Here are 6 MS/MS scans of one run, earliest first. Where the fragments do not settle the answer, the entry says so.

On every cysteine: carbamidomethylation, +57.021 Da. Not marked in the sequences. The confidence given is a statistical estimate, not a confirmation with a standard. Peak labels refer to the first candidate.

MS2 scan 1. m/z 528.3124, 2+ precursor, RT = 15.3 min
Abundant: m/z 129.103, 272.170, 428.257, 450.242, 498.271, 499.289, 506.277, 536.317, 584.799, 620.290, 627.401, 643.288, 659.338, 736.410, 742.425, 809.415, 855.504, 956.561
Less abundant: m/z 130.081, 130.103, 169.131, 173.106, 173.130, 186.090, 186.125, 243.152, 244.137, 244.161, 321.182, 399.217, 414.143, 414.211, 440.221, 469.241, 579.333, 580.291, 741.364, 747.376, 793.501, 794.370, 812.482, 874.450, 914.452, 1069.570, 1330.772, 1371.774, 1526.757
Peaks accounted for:
- 244.16: y2
- 627.40: y5
- 742.43: y6
- 855.50: y7
- 428.26: y7++
- 956.56: y8
- 129.10: y1-H2O
- 173.13: a2
Plausible peptides:
- VTIDVQRPK 0.85
Cleavages seen: 5 of 8
Protein: LOW QUALITY PROTEIN: neuroblast differentiation-associated protein AHNAK-like (LOC109077176, A0A9R0ADB4)
Organism: Cyprinus carpio
Order taken from the database: V5-R7, P8-K9

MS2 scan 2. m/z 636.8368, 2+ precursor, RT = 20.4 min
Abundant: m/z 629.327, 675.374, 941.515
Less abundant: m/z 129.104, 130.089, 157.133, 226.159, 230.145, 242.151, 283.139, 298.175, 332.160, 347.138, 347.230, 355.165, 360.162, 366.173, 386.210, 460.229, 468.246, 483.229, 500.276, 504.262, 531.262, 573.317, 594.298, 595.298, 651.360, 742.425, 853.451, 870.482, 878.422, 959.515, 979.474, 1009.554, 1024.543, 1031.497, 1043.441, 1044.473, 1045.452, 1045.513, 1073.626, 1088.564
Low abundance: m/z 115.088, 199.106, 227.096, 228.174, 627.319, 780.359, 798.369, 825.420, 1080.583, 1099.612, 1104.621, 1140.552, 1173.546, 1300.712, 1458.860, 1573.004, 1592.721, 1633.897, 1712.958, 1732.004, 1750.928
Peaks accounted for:
- 629.33: y5
- 742.43: y6
- 870.48: y7
- 941.52: y8
- 1088.56: y9
- 332.16: b3
- 531.26: b5
- 129.10: y1-H2O
- 130.09: y1-NH3
- 386.21: y3-H2O
- 853.45: y7-NH3
- 1024.54: y9-CH4SO
- 627.32: b6-NH3
- 157.13: a2
- 347.14: internal-M[+15.9949]AQ
- 355.17: internal-PQE
- 468.25: internal-LPQE
Plausible peptides:
- AIM[+15.9949]AQLPQEQK 0.70

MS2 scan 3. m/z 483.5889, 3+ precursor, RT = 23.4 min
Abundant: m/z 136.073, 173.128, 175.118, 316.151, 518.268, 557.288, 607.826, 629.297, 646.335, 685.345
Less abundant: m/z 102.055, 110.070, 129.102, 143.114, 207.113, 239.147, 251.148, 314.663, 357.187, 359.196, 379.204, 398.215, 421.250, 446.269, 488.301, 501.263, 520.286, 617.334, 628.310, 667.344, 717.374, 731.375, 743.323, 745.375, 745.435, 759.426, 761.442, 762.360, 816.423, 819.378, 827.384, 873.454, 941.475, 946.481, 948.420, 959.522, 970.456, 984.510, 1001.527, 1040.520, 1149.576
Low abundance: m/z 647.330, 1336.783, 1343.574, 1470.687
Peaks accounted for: no ion series assigned
Plausible peptides: no reliable match

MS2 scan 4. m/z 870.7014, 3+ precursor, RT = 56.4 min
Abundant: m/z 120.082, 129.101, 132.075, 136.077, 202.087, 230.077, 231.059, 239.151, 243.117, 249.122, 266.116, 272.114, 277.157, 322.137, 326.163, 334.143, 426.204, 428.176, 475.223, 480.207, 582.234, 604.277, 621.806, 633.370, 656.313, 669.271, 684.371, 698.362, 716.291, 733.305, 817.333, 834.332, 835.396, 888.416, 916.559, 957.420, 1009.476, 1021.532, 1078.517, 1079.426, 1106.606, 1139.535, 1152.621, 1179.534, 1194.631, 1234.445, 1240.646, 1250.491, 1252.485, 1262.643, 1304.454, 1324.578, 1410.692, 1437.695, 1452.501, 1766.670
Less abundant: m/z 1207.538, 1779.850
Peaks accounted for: no ion series assigned
Plausible peptides: none found

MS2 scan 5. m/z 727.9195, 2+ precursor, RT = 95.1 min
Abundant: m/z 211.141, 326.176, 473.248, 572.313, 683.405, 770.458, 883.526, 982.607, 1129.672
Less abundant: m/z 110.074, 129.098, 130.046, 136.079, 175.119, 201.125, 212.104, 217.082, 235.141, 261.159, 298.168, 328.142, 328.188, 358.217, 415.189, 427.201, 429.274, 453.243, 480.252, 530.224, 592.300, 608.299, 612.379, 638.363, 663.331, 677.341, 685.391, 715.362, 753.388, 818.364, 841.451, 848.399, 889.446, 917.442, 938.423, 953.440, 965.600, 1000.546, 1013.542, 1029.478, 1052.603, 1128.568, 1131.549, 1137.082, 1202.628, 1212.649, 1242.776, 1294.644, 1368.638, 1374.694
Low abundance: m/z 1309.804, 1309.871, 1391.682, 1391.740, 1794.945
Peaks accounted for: no ion series assigned
Plausible peptides: unassigned

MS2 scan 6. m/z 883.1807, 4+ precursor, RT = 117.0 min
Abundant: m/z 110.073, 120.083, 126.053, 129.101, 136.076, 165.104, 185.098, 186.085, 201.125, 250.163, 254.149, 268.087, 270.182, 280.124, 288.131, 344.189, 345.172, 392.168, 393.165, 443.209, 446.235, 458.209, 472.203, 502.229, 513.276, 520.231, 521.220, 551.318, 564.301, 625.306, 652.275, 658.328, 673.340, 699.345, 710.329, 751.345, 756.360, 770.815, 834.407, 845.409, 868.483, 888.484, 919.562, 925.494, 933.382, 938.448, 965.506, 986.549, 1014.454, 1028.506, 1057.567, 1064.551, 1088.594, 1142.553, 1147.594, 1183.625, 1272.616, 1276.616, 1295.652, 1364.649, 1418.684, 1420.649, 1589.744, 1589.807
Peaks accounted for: no ion series assigned
Plausible peptides: no reliable match

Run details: Sample organism: Cyprinus carpio. Experimental condition: material: skin mucus; treatment: Ichthyophthirius multifiliis exposure by cohabitation; time: 9 days post-exposure; group: exposed 9 days. The protease used was trypsin. Acquisition was done on TripleTOF 5600.